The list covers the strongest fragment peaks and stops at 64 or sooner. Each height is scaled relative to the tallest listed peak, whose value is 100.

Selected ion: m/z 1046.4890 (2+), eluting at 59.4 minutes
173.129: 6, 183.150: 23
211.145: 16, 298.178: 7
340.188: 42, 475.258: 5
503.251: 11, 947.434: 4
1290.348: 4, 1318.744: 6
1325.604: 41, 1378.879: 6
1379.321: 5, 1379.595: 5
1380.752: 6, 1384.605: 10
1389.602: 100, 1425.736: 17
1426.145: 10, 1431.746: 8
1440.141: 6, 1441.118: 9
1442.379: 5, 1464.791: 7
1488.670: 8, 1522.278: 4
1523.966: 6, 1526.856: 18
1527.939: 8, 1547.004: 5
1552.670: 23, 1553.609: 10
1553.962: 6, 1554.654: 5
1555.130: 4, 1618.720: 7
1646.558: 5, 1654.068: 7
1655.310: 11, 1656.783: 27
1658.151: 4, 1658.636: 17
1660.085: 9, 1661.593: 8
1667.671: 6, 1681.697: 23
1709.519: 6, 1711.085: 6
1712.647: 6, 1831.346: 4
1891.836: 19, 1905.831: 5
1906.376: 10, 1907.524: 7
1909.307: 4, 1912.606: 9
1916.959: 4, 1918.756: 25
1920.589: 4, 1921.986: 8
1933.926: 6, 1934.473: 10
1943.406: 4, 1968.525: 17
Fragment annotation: y7 at 947.434, y11 at 1389.602, y12 +Y at 1552.670, y13 +E at 1681.697, y15 +PI at 1891.836, b3 +SLP at 298.178, y11-CH4SO at 1325.604, y12-CH4SO at 1488.670, a2 at 173.129, int(PIE) at 340.188, int(PIEY) at 503.251
Sequences that fit:
#1 SLPIEYPDETVM[Oxidation]YESRF 90%
Mods: oxidation on M12
Formula: C94H138N20O32S
Mass error: +6.1 ppm
Stretches of unproven order: S1-L2, P7-T10, V11-F17

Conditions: The sample was prepared from Caenorhabditis elegans. The study uses mass spectrometry-based peptidomics of whole C. elegans to screen for neuropeptidases and profile their in vivo specificity against endogenous neuropeptides. NEP-2, a neprilysin ortholog, was identified as regulating specific neuropeptides, including those of the egg-laying circuit. Day 2 adult hermaphrodites homogenized in methanol/water/acetic acid, sonicated, hexane delipidated, G-10 size exclusion (>700 Da), C18 desalted; nanoLC C18 gradient on Q Exactive Plus, data-dependent Top10 HCD. Sample details: material: whole worms (adult hermaphrodites); time: day 2 adult; extract: acidified methanol, hexane delipidated, size-exclusion >700 Da, C18 desalted (endogenous peptides). No protease was added before measurement.